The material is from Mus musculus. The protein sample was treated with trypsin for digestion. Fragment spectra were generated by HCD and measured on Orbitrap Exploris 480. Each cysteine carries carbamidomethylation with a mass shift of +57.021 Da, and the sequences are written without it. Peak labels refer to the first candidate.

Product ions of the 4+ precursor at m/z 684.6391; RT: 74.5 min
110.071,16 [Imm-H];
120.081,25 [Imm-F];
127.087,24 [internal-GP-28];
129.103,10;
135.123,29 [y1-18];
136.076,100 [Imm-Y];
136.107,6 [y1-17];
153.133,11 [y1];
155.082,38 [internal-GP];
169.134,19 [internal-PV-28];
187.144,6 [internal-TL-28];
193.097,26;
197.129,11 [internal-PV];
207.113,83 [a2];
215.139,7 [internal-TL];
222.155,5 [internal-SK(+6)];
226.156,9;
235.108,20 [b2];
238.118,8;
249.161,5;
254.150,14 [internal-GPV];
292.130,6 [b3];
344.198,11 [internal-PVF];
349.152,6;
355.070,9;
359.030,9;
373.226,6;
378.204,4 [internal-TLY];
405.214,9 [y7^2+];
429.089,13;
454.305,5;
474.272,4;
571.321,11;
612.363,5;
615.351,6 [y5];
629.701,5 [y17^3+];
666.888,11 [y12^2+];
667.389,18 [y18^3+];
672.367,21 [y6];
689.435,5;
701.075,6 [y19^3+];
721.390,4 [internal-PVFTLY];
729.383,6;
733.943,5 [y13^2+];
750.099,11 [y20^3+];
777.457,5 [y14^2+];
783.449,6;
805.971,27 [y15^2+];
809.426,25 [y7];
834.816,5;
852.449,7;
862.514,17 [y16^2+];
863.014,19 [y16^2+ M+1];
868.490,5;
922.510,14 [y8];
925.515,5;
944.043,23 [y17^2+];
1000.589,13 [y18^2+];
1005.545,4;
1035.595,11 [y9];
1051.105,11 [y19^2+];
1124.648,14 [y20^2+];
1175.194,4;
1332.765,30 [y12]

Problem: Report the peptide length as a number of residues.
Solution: The peptide has 25 residues.

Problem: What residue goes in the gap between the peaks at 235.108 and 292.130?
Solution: For a gap of 57.022, the match is glycine (G), with residue mass 57.021.

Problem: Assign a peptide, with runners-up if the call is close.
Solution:
#1 AYGPVFTLYLGSK(+6)PTVILHGYEAVK(+6): almost certain

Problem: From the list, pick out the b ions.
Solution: b2 and b3.